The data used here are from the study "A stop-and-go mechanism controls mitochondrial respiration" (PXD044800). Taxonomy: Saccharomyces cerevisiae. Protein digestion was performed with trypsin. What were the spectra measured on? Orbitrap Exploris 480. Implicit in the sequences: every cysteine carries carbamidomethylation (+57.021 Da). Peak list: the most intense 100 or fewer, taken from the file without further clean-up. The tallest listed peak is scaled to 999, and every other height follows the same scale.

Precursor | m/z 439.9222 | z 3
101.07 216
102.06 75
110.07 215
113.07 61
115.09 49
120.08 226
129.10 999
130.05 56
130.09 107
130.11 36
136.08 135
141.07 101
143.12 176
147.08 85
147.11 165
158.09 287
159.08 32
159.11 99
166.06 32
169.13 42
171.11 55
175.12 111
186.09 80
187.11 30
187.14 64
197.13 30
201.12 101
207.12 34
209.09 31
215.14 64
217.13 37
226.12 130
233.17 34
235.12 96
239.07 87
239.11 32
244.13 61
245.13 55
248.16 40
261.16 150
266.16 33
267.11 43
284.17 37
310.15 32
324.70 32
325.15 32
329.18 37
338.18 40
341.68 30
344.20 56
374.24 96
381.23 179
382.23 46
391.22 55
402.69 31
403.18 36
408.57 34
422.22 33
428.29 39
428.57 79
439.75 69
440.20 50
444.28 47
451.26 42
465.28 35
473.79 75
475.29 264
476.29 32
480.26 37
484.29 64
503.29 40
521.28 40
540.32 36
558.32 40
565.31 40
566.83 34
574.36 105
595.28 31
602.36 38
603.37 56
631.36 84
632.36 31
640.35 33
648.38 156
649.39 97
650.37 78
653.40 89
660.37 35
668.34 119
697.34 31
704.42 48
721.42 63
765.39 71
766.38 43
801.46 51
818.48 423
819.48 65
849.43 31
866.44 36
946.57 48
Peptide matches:
- NASVKPFVTLNK	almost certain, 99%
Mods: none; Calculated monoisotopic mass: 1316.7452 Da; Precursor mass error: -0.4 ppm; Backbone bonds with an ion: 10 of 11; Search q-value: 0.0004; Protein match: Small ribosomal subunit protein mS29 (RSM23, Q01163); Residues: 239-250; Precursor neutral mass: 1316.745 Da
Ions assigned: 120.08 [imm F], 129.10 [y1-H2O], 130.09 [y1-NH3], 130.11 [y1-H2O M+1], 147.11 [y1], 158.09 [a2], 186.09 [b2], 244.13 [y2-NH3], 245.13 [a3], 261.16 [y2], 329.18 [internal TLN], 344.20 [internal PFV], 374.24 [y3], 465.28 [y8-NH3^2], 473.79 [y8^2], 475.29 [y4], 558.32 [y10-NH3^2], 566.83 [y10^2], 574.36 [y5], 602.36 [y11^2], 721.42 [y6], 801.46 [y7-NH3], 818.48 [y7], 819.48 [y7 M+1], 946.57 [y8]